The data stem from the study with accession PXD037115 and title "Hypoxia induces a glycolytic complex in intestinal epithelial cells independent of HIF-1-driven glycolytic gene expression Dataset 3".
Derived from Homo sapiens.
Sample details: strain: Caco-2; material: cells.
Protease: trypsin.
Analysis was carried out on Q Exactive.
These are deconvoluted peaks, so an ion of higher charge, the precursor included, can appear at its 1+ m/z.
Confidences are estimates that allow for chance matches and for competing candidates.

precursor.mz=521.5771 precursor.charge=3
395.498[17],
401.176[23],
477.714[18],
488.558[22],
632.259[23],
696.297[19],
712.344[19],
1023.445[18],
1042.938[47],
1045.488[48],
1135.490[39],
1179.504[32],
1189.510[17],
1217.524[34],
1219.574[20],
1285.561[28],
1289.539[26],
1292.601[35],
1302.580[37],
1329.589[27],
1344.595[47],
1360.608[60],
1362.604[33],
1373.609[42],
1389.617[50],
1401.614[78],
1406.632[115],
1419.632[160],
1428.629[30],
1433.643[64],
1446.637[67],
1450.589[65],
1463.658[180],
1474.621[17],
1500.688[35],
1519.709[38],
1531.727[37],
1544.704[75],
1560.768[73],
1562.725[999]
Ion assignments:
* 488.558 = y(13)^3
* 1179.504 = y(10)
* 1292.601 = y(11)
* 1389.617 = y(12)-NH3
* 1406.632 = y(12)
* 1446.637 = y(13)-NH3
* 1463.658 = y(13)
* 1562.725 = precursor
Candidates:
- VGNLGLATSFFNER plus a calcium ion in place of two protons (+37.947 Da), site not determined (35%)
- EEMHLEDSANFIK (15%)
The evidence is split between these peptides.
Observed mass: 1561.709 Da